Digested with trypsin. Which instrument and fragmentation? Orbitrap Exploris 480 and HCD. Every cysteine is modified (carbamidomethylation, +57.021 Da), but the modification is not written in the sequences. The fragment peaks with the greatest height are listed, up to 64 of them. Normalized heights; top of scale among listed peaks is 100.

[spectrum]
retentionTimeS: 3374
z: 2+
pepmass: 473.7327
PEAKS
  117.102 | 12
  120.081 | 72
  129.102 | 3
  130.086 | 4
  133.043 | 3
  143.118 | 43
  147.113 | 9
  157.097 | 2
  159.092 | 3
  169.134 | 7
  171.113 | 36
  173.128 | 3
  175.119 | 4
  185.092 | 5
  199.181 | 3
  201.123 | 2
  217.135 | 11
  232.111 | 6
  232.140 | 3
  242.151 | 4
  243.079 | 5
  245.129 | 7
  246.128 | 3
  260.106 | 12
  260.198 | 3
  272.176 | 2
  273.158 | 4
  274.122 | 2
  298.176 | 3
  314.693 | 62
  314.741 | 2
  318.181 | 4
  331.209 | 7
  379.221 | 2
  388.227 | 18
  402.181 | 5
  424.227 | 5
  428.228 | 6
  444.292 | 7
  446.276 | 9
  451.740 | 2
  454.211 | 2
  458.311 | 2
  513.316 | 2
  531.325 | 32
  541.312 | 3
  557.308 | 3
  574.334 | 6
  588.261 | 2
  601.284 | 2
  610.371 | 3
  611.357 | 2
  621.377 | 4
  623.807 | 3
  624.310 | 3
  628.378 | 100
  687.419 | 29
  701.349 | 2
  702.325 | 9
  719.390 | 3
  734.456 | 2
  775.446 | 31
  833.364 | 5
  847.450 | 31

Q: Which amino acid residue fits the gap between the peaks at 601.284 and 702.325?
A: Subtraction gives 101.041, which matches the residue mass of threonine (T) (101.048).

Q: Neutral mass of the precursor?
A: 945.451 Da, calculated as (m/z − 1.00728) × 2.

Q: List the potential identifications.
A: IMTFCFK, 0.99

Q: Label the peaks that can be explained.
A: 120.081 imm. F | 217.135 a2 | 702.325 y5 | 147.113 y1 | 245.129 b2 | 833.364 y6 | 130.086 y1-17 | 318.181 a3 | 129.102 y1-18 | 133.043 imm. C(cam) | 454.211 y3 | 601.284 y4

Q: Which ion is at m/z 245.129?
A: What appears at m/z 245.129 is b2, namely the first 2 residues (IM), charge 1+.

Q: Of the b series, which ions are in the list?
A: b2.

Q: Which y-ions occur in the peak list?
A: y1, y3, y4, y5 and y6.